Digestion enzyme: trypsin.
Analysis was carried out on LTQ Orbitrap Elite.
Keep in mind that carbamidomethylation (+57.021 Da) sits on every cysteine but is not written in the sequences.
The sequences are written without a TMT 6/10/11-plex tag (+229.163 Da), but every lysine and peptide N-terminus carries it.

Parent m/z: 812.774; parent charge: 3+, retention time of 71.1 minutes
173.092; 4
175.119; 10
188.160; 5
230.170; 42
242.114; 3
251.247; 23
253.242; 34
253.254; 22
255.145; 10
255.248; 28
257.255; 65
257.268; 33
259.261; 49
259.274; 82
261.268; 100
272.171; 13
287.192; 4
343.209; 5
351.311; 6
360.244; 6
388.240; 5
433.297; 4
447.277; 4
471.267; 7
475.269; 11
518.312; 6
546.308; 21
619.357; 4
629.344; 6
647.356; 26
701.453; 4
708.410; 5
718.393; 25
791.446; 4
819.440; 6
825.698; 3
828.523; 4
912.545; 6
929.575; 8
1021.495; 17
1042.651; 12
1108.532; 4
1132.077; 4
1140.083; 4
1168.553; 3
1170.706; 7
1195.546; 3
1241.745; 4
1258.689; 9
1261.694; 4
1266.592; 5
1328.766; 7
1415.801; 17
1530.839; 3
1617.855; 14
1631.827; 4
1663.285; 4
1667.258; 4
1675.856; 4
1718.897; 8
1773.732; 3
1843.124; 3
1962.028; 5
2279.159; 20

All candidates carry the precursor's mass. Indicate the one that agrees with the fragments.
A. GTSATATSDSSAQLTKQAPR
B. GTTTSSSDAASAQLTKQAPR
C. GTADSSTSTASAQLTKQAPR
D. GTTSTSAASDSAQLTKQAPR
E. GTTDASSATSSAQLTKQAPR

Answer: A (GTSATATSDSSAQLTKQAPR). b and y ions matched in the spectrum: 27 for A, 15 for B, 15 for C, 16 for D and 18 for E.

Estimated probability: 0.99
What each peak is:
intact tag 230.170
b5+ 647.356
b6+ 718.393
b4+ 546.308
y11+ 1415.801
b9+ 1021.495
y13+ 1617.855
y2+ 272.171
y7+ 1042.651
b3+ 475.269
y2-NH3+ 255.145
y1+ 175.119
y6+ 929.575
y14+ 1718.897
y4+ 471.267
y10+ 1328.766
y8+ 1170.706
y6-NH3+ 912.545
a4+ 518.312
a2+ 360.244
b5-H2O+ 629.344
b7+ 819.440
b2+ 388.240
b12+ 1266.592
y3+ 343.209
y11++ 708.410
y17+ 1962.028
b1+ 287.192
y5+ 828.523
a5+ 619.357
b10+ 1108.532
a7+ 791.446
y9+ 1241.745
a3+ 447.277
y12+ 1530.839
b11+ 1195.546